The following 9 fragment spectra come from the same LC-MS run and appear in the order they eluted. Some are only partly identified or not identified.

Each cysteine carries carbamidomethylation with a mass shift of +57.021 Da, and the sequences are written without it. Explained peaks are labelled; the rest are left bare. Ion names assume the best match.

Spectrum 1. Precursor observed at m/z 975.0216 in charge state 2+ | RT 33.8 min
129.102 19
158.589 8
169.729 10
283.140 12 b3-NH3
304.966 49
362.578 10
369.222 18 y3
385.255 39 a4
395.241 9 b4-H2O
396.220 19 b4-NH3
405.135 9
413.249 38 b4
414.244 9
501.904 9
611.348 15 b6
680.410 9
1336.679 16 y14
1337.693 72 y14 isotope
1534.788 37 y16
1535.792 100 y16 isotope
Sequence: KGNLPTPGSQAVVGGSQPPR with an M+2 precursor - about even
Precursor neutral mass: 1948.029 Da (M+2 peak)

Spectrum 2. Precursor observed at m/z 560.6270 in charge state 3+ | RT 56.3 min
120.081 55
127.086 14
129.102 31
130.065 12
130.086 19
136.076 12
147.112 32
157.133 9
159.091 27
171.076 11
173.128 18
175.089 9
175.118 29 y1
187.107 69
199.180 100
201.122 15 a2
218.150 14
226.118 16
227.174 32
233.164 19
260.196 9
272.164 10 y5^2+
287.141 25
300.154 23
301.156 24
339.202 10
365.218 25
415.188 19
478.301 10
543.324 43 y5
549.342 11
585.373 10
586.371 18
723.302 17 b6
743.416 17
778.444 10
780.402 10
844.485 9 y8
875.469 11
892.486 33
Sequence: DIHDNQLTSLPSAIR - more likely than not
Precursor neutral mass: 1678.859 Da

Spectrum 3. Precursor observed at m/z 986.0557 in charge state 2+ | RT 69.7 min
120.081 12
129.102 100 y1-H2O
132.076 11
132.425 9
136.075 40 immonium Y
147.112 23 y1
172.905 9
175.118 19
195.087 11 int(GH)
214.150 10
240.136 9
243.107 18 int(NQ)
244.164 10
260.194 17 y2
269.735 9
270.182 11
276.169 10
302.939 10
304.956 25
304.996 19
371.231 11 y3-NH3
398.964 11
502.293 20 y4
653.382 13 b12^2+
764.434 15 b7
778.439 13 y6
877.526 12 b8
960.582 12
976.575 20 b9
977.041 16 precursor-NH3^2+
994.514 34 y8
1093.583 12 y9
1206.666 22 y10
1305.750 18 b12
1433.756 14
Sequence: KTLGHNLLVSELYNQLK with an M+1 precursor - almost certain
Chemical formula: C89H148N24O26 | Monoisotopic mass: 1969.0997 Da | Precursor neutral mass: 1970.097 Da (M+1 peak)

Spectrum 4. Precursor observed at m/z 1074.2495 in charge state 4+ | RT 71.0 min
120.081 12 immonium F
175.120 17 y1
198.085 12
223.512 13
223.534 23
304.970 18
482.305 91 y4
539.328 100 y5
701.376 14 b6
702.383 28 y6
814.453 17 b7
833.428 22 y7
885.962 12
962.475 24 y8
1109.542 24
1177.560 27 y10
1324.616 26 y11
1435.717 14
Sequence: LPPQQHIYAYSQQMHTPPVQSSSACMFSQEMYGPPLR with an M+2 precursor - highly likely
Chemical formula: C189H283N51O56S4 | Monoisotopic mass: 4290.9748 Da | Precursor neutral mass: 4292.969 Da (M+2 peak)

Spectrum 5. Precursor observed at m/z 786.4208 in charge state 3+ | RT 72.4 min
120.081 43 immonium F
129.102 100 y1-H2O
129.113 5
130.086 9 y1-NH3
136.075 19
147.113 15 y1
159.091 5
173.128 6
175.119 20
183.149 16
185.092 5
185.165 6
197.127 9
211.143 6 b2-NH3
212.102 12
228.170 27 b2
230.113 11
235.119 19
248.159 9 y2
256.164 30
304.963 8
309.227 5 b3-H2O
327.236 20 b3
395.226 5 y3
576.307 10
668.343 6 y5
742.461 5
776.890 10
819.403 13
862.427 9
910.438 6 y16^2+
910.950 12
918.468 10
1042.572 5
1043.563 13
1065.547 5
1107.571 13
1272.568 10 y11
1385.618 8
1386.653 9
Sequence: VKVPLPHSILSESSDVCLFTK with an M+1 precursor - highly likely
Chemical formula: C106H174N26O32S | Monoisotopic mass: 2355.2508 Da | Precursor neutral mass: 2356.241 Da (M+1 peak)

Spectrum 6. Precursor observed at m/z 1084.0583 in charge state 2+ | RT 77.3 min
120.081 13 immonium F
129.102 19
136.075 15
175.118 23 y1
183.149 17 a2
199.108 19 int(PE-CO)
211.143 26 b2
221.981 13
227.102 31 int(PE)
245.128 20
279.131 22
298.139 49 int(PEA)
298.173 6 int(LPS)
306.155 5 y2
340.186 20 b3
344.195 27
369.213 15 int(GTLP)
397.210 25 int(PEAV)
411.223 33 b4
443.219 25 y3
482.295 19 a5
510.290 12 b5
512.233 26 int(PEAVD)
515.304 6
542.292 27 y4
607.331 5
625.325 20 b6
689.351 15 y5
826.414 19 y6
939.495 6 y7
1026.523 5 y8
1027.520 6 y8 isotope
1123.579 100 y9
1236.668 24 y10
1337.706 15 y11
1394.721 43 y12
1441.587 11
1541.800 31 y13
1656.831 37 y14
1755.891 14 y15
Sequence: LPEAVDFGTLPSLHFVHMR with an M+1 precursor - almost certain
Chemical formula: C100H152N26O26S | Monoisotopic mass: 2165.1092 Da | Precursor neutral mass: 2166.102 Da (M+1 peak)

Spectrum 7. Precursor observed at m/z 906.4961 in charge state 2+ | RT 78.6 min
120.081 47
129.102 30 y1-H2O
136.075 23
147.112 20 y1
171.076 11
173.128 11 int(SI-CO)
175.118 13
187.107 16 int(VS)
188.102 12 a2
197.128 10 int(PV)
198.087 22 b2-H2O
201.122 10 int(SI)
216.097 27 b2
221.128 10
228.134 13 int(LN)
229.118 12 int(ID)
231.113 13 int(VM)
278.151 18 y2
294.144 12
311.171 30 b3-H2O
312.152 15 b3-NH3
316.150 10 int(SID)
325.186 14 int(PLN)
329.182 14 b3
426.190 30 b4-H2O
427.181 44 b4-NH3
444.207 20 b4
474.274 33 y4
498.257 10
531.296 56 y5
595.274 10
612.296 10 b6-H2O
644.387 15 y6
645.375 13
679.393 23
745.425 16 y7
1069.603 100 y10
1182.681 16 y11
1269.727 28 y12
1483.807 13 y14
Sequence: QSIDVSLPLNTLGPVMK - almost certain
Chemical formula: C80H138N20O25S | Monoisotopic mass: 1810.9863 Da | Precursor neutral mass: 1810.978 Da

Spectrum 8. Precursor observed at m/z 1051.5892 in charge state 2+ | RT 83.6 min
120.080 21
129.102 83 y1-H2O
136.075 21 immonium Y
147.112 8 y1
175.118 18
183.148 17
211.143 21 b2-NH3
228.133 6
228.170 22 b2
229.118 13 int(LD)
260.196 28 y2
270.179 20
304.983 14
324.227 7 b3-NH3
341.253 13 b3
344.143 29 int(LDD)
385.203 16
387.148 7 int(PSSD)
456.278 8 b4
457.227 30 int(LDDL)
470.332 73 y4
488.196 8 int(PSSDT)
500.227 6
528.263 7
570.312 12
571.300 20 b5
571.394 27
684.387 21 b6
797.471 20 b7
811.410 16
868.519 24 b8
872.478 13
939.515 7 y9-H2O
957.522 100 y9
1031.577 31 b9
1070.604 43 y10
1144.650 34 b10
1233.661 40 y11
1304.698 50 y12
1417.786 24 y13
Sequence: VKLDDLLAYLPSSDTPLLK with an M+1 precursor - almost certain
Chemical formula: C97H161N21O30 | Monoisotopic mass: 2100.1718 Da | Precursor neutral mass: 2101.164 Da (M+1 peak)

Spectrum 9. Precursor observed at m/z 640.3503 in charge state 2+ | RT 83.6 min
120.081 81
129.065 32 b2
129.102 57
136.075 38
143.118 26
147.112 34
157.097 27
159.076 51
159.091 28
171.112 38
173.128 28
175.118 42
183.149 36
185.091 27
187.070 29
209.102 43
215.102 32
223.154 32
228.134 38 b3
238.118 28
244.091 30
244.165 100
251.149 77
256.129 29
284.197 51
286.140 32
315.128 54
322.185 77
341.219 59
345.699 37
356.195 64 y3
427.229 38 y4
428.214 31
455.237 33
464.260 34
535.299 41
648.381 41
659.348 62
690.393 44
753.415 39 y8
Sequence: GAVDALAAALAHIS - more likely than not
Precursor neutral mass: 1278.686 Da

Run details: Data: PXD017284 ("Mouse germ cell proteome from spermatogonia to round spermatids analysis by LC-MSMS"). Sampled organism(s): Mus musculus. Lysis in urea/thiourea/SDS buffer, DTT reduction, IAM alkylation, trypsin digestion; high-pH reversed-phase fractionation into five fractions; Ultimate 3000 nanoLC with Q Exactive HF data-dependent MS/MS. The sample: material: male germ cells; fraction: fraction 5. The digesting enzyme was trypsin. Precursors were fragmented using HCD; instrument: Q Exactive HF.